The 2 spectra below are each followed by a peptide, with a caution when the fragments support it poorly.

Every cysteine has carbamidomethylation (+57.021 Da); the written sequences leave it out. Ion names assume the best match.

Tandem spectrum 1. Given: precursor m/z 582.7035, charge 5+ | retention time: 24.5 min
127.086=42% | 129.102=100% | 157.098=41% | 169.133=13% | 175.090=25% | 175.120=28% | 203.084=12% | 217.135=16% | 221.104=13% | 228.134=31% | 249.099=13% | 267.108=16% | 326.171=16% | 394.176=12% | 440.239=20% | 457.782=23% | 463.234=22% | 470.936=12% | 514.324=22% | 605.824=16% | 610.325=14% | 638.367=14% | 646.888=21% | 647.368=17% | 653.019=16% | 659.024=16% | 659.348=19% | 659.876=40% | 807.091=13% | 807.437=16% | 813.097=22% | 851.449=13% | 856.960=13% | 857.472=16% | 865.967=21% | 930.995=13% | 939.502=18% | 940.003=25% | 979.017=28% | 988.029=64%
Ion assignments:
175.12	y1
457.78	y8²⁺
514.32	y9²⁺
646.89	y11²⁺
865.97	y16²⁺
939.50	y17²⁺
988.03	y18²⁺
659.02	y18³⁺
813.10	y22³⁺
157.10	b2
228.13	b3
638.37	y11-NH3²⁺
856.96	y16-H2O²⁺
931.00	y17-NH3²⁺
979.02	y18-H2O²⁺
129.10	a2
175.09	int AM-CO
203.08	int AM
249.10	int EH-H2O
267.11	int EH
326.17	int PVE
463.23	int PVEH
940.00	y17²⁺+i
Sequence: GVAMNPVEHPFGGGNH[Oxidation]QHIGKPSTIRR [tentative, 60%] / GVAMNPVEHPFGGGNHQH[Oxidation]IGKPSTIRR [speculative, 25%]
Too few site-determining ions to place the modification firmly.
Source protein: Large ribosomal subunit protein uL2 (Rpl8, P62918) | Taxon: Mus musculus | Observed mass: 2908.481 Da

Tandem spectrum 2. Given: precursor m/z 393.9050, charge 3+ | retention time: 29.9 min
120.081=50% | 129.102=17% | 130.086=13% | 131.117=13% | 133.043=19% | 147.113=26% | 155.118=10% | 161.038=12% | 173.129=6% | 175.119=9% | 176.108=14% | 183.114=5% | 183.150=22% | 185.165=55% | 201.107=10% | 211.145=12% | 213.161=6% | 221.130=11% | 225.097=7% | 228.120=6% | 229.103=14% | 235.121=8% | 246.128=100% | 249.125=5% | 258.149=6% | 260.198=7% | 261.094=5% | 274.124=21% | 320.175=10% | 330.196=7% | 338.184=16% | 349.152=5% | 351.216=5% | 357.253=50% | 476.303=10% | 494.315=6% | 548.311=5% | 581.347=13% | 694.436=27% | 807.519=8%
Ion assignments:
147.11	y1
260.20	y2
357.25	y3
494.32	y4
581.35	y5
694.44	y6
807.52	y7
213.16	b2
129.10	y1-H2O
130.09	y1-NH3
476.30	y4-H2O
185.17	a2
320.18	int LSH-H2O
338.18	int LSH
133.04	imm(C(cam))
Sequence: VICILSHPIK [firm, 99%]
Mass error: +7.3 ppm | Backbone bonds with an ion: 8 of 9 | Source protein: Rab GDP dissociation inhibitor beta (Gdi2, Q61598) | Taxon: Mus musculus | Observed mass: 1178.693 Da

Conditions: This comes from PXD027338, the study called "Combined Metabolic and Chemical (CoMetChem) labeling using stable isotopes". The sample material stems from Mus musculus. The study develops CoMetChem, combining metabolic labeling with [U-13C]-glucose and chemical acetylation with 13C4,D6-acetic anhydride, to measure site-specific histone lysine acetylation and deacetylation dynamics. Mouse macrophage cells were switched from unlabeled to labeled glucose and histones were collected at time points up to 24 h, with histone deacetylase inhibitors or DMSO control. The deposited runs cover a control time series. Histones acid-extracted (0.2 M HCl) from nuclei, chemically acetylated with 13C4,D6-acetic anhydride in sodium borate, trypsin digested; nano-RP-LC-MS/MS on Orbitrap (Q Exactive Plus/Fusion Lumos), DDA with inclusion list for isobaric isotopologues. Proteins were cut into peptides with trypsin. MS/MS fragmentation: HCD.